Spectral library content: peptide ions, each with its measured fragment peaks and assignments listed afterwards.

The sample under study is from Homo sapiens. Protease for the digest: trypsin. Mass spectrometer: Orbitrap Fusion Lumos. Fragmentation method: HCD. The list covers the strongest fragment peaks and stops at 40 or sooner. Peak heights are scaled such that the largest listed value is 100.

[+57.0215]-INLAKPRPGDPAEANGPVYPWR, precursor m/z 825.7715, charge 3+
133.043	9	?
143.118	100	a1
171.077	11	?
175.119	20	y1
198.124	25	?
240.135	13	?
285.156	56	b2
289.097	12	?
398.241	19	b3
441.226	10	y3-NH3
458.252	20	y3
503.295	11	?
523.263	24	internal-PRPGD
621.316	15	y4
651.360	10	?
660.323	16	?
722.397	25	?
746.383	11	?
807.392	10	?
817.439	14	y6
835.481	19	?
861.408	14	?
864.414	40	?
874.460	16	y7
939.969	20	y17++
940.470	26	y17++ 13C
949.523	23	?
977.498	21	?
988.505	14	y8
1004.016	9	y18++
1039.536	26	y19++
1059.541	17	y9
1096.077	20	y20++
1137.529	22	?
1153.099	20	y21++
1153.600	32	y21++ 13C
1171.593	9	?
1265.586	12	?
1356.673	70	y12
1425.618	10	?
Est. probability: 0.85